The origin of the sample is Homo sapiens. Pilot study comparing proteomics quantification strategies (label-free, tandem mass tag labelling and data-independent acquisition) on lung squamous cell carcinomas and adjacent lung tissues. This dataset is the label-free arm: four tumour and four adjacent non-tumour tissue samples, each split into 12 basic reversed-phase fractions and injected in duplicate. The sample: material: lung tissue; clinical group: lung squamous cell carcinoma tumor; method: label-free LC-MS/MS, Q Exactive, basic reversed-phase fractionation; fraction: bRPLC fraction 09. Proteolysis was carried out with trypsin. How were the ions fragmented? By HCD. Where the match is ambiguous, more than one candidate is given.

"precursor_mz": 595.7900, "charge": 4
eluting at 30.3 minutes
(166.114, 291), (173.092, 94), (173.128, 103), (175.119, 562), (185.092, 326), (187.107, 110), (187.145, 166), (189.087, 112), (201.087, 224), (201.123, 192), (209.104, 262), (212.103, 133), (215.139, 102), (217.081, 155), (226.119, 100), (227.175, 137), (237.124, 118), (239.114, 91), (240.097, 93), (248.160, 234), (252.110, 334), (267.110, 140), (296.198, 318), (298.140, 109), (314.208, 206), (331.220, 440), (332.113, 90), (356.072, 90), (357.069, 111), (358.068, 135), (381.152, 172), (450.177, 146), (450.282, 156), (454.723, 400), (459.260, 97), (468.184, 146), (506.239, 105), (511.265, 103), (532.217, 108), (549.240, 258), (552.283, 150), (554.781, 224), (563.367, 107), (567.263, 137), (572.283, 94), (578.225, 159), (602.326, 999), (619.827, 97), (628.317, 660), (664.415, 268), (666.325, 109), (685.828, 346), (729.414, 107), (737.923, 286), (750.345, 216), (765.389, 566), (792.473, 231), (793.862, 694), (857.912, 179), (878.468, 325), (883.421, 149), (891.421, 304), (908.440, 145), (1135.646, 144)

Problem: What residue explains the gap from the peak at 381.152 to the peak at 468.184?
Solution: The gap equals 87.032 and corresponds to serine (S), which has a residue mass of 87.032.

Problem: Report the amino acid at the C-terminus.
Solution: Arginine [R].

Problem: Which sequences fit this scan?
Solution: [+43.0058]-AHESVVKSEDFSLPAYMDRR - 99%

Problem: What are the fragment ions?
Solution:
793.862 y13++
628.317 y10++
175.119 y1+
331.220 y2+
454.723 y7++
685.828 y11++
252.110 b2+
891.421 y7-NH3+
166.114 y2++
549.240 b5-H2O+
554.781 y9++
750.345 y12++
201.123 SL internal
857.912 y14++
381.152 b3+
578.225 PAYMD internal
217.081 ES internal
450.177 b4-H2O+
468.184 b4+
908.440 y7+
267.110 HE internal
189.087 ES-CO internal
187.107 SV internal
666.325 b6+
173.128 SL-CO internal
511.265 y8++
572.283 y14+++
239.114 HE-CO internal

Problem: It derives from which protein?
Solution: Cytochrome c oxidase subunit 4 isoform 1, mitochondrial (COX4I1, P13073), residues 23 to 42.

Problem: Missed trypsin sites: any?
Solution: The peptide has 2, after K7 and R19.

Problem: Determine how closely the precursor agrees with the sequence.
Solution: The error is +1.3 ppm, given a calculated m/z of 595.7892.